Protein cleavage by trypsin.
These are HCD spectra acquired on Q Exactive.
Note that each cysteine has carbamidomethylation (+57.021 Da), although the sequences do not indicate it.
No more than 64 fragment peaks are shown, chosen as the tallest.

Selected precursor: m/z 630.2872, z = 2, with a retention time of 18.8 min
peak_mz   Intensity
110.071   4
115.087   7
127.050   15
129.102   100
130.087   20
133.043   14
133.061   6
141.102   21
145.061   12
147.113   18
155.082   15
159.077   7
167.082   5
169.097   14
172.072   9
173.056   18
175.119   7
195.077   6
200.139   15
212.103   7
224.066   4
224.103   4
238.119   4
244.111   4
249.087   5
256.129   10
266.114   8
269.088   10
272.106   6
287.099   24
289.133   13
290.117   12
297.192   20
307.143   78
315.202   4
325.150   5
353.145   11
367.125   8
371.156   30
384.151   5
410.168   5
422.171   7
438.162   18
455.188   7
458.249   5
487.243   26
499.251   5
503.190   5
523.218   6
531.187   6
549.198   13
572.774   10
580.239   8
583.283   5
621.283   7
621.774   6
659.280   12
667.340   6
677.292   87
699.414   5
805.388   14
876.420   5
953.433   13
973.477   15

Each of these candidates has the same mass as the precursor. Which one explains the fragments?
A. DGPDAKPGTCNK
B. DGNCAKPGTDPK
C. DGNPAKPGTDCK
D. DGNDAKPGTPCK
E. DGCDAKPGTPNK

DGNPAKPGTDCK, labeled C. Ion types: b and y; matched: 3 for A, 6 for B, 17 for C, 8 for D and 3 for E.

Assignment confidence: near certain, 99%
Fragment assignments:
  129.10 y1-H2O
  130.09 y1-NH3
  133.04 imm. C(cam)
  141.10 internal-PA-CO
  145.06 a2
  147.11 y1
  155.08 internal-PG
  159.08 internal-GT
  169.10 internal-PA
  172.07 internal-GN
  173.06 b2
  200.14 internal-AK
  212.10 internal-NP
  238.12 internal-PGT-H2O
  256.13 internal-PGT
  269.09 b3-H2O
  287.10 b3
  289.13 y2-H2O
  290.12 y2-NH3
  297.19 internal-PAK
  307.14 y2
  367.13 b4-NH3
  371.16 internal-PGTD
  384.15 b4
  422.17 y3
  438.16 b5-NH3
  455.19 b5
  487.24 y9(2+)
  523.22 y4
  531.19 internal-PGTDC
  572.77 y11(2+)
  580.24 y5
  583.28 b6
  621.28 precursor-H2O(2+)
  621.77 precursor-NH3(2+)
  659.28 y6-H2O
  677.29 y6
  805.39 y7
  876.42 y8
  953.43 b10
  973.48 y9